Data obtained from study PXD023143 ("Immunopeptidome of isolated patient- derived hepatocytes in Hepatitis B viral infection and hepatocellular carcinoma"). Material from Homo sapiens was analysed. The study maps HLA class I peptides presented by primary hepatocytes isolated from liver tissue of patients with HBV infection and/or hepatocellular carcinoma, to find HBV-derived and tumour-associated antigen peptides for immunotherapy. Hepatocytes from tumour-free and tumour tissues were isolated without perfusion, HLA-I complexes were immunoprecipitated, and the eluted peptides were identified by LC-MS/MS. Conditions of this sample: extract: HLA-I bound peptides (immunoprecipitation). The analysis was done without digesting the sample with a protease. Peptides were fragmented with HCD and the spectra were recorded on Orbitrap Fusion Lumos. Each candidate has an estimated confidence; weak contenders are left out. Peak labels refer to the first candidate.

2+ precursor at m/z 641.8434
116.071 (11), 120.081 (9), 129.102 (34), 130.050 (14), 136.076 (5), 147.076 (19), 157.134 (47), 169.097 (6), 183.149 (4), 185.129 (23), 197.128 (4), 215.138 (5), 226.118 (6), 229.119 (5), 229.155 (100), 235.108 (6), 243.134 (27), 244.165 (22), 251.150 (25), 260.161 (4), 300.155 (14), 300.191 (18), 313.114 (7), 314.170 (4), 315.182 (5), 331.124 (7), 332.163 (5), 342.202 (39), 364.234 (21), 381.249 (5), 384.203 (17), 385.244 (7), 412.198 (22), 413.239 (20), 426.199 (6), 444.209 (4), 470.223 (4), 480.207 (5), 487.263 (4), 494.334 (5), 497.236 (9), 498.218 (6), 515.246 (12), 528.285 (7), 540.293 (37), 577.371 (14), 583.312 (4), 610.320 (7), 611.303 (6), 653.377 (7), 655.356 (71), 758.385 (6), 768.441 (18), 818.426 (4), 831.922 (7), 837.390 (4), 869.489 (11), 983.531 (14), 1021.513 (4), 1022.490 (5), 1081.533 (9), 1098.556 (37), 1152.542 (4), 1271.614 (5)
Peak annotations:
* 116.071 = y(1)
* 244.165 = y(2)
* 487.263 = y(4)
* 655.356 = y(6)
* 768.441 = y(7)
* 869.489 = y(8)
* 983.531 = y(9)
* 1098.556 = y(10)
* 185.129 = b(2)
* 300.155 = b(3)
* 515.246 = b(5)
* 1081.533 = y(10)-NH3
* 497.236 = b(5)-H2O
* 498.218 = b(5)-NH3
* 610.320 = b(6)-H2O
* 611.303 = b(6)-NH3
* 1021.513 = b(10)-H2O
* 1022.490 = b(10)-NH3
* 157.134 = a(2)
* 226.118 = internal-PAG
* 313.114 = internal-DNT-H2O
* 331.124 = internal-DNT
* 412.198 = internal-PAGW
* 444.209 = internal-LDNT
* 540.293 = internal-PAGWK
Proposed peptide: ALDNTLPAGWKP
Confidence: confident
PTMs: none | Calculated monoisotopic mass: 1281.6717 Da | Precursor error: +0.4 ppm | Matched intensity: 46% | Source protein: Carbamoyl-phosphate synthase [ammonia], mitochondrial (CPS1, P31327) | Organism: Homo sapiens | Measured neutral mass: 1281.672 Da